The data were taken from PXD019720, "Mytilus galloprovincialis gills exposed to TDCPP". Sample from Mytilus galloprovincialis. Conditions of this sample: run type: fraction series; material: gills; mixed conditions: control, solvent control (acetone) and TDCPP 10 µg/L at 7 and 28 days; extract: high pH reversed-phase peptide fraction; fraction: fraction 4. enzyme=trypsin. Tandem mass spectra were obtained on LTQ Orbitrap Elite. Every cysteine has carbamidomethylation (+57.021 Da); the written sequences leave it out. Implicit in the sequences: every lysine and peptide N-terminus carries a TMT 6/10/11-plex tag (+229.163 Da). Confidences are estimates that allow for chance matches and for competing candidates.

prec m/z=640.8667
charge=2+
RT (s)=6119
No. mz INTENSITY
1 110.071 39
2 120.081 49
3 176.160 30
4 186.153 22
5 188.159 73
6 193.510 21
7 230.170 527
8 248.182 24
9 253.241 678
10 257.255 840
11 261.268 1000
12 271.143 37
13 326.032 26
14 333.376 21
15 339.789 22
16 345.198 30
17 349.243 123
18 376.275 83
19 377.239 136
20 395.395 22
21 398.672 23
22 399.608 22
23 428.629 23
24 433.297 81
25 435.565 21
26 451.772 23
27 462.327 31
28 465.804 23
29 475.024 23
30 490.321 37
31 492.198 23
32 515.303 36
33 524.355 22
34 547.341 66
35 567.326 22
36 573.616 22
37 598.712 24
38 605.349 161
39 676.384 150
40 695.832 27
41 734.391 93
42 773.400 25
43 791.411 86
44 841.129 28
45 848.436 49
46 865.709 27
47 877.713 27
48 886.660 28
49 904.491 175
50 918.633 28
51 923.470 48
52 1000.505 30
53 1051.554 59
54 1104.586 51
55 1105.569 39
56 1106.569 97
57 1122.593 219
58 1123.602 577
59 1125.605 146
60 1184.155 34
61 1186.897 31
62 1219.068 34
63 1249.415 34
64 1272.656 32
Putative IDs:
1) FLDENGK: very high, 98%
Modifications: only the fixed ones; Molecular formula: C52[13C]8H95N11[15N]2O17; Monoisotopic mass: 1279.7178 Da; Error: +0.8 ppm; Intensity explained: 28%; Cleavages seen: 6 of 6; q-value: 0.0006; Neutral mass: 1279.719 Da
Fragment matches:
  376.275 y1 +K
  433.297 y2 +G
  547.341 y3 +N
  676.384 y4 +E
  791.411 y5 +D
  904.491 y6 +L
  377.239 b1 +F
  490.321 b2 +L
  605.349 b3 +D
  734.391 b4 +E
  848.436 b5 +N
  773.400 y5-H2O
  349.243 a1
  462.327 a2
  120.081 immonium F
  230.170 tag ion